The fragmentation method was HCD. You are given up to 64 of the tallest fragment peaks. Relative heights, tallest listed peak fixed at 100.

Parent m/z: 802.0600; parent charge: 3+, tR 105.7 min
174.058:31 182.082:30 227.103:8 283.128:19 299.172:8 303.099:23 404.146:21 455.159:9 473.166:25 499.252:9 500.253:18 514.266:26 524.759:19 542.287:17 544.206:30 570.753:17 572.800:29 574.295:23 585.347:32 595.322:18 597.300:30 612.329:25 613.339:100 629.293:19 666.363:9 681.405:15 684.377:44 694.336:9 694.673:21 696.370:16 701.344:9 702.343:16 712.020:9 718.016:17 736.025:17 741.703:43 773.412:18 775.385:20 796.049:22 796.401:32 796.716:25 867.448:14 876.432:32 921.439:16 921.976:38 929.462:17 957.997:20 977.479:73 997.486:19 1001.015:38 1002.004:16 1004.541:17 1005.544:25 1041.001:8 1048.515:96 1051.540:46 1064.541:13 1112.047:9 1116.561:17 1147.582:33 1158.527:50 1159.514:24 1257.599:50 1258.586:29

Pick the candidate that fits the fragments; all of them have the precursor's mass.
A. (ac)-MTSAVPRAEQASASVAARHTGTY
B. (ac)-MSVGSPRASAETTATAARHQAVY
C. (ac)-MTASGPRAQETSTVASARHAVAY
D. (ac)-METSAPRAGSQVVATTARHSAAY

Choose D, (ac)-METSAPRAGSQVVATTARHSAAY. A count of matched b and y ions gives 6 for A, 4 for B, 4 for C and 20 for D.

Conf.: very high
Annotated peaks: 182.082 -> y1; 775.385 -> y7; 876.432 -> y8; 977.479 -> y9; 1048.515 -> y10; 524.759 -> y10++; 1147.582 -> y11; 574.295 -> y11++; 921.976 -> y18++; 1001.015 -> y20++; 1051.540 -> y21++; 174.058 -> b1; 303.099 -> b2; 404.146 -> b3; 1158.527 -> b11; 1257.599 -> b12; 629.293 -> b12++; 997.486 -> b19++; 1041.001 -> b20++; 1112.047 -> b22++; 473.166 -> b4-H2O; 544.206 -> b5-H2O; 570.753 -> b11-H2O++; 796.049 -> p-H2O+++